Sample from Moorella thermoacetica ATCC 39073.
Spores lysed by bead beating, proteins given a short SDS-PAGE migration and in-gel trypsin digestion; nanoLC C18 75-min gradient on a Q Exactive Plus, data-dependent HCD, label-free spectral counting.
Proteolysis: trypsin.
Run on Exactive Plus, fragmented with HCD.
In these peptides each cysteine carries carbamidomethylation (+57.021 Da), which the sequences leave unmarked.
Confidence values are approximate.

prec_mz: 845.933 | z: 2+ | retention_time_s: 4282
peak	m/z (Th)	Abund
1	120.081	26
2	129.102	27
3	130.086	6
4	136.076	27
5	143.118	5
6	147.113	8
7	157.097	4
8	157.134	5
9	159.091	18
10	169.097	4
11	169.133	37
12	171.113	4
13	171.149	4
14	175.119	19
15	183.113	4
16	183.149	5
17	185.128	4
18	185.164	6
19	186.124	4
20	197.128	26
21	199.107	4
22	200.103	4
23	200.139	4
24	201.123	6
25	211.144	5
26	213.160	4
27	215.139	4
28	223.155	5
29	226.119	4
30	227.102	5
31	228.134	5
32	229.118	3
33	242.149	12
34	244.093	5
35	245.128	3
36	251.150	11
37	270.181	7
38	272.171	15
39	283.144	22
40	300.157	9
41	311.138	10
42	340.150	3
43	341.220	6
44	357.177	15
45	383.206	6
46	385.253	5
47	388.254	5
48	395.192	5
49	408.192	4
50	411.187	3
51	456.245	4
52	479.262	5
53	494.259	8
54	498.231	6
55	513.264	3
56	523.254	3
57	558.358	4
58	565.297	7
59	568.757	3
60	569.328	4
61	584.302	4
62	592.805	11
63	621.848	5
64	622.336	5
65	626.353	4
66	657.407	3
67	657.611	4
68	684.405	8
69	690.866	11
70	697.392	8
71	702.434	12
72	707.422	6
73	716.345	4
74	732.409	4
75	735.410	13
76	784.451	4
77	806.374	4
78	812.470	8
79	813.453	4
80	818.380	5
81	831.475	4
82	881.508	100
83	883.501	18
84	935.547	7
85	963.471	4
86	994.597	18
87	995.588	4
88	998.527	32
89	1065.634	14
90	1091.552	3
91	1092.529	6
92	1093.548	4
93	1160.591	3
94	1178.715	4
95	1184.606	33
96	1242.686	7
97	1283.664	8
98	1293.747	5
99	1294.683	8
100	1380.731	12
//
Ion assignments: 175.119 (y1 +R), 272.171 (y2 +P), 385.253 (y3 +L), 684.405 (y6 +GEL), 812.470 (y7 +Q), 883.501 (y8 +A), 998.527 (y9 +N[Deamidated]), 1184.606 (y10 +W), 592.805 (y10++), 1283.664 (y11 +V), 1380.731 (y12 +P), 690.866 (y12++), 311.138 (b2 +YF), 408.192 (b3 +P), 283.144 (a2), 300.157 (int GEL), 383.206 (int PVW), 498.231 (int PVWN[Deamidated]), 120.081 (F immonium), 136.076 (Y immonium), 159.091 (W immonium)
Match: YFPVWN[Deamidated]AQGELLPR (99%)
Mods: deamidation on N6 | Calculated mass: 1689.8515 Da | Intensity explained: 34% | Bond coverage: 10 of 13 | Observed mass: 1689.851 Da | Stretches of unproven order: Y1-F2, G9-L11